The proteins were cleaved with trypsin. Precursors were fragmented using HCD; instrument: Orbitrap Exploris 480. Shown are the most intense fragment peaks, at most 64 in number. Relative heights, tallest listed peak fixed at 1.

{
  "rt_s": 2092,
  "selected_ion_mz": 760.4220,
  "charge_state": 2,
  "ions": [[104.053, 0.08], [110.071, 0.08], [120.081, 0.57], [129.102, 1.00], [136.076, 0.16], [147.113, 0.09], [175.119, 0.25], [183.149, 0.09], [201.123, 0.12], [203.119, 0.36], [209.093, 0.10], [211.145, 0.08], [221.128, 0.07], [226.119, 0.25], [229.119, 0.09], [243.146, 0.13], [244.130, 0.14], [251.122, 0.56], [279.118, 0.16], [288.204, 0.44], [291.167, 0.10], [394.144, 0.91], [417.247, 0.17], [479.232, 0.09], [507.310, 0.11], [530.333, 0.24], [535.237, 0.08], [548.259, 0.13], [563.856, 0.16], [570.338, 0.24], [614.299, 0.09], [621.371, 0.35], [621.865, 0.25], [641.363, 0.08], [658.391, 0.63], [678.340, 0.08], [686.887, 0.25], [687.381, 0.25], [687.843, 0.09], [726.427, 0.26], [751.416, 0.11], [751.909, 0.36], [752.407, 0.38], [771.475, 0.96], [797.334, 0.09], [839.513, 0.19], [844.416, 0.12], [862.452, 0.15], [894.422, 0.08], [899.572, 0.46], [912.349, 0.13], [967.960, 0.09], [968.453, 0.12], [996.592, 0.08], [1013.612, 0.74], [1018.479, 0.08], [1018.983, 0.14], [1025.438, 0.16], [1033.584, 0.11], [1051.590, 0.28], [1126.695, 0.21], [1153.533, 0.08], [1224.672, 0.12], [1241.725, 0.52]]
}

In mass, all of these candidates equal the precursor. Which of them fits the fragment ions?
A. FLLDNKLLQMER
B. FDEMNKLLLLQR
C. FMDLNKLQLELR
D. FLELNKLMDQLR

C fits best.

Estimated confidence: confident, 99%
Labelled peaks: y1 +R (175.12), y2 +L (288.20), y3 +E (417.25), y4 +L (530.33), y5 +Q (658.39), y6 +L (771.48), y7 +K (899.57), y8 +N (1013.61), y8++ (507.31), y9 +L (1126.70), y9++ (563.86), y10 +D (1241.73), y10++ (621.37), y11++ +M (686.89), b2 +FM (279.12), b3 +D (394.14), b7 (862.45), y5-NH3 (641.36), y8-NH3 (996.59), a2 (251.12), precursor-H2O++ (751.42), precursor-NH3++ (751.91), int DL-CO (201.12), int DL (229.12), int NK (243.15), imm. M (104.05), imm. F (120.08), precursor-NH3++ 13C (752.41)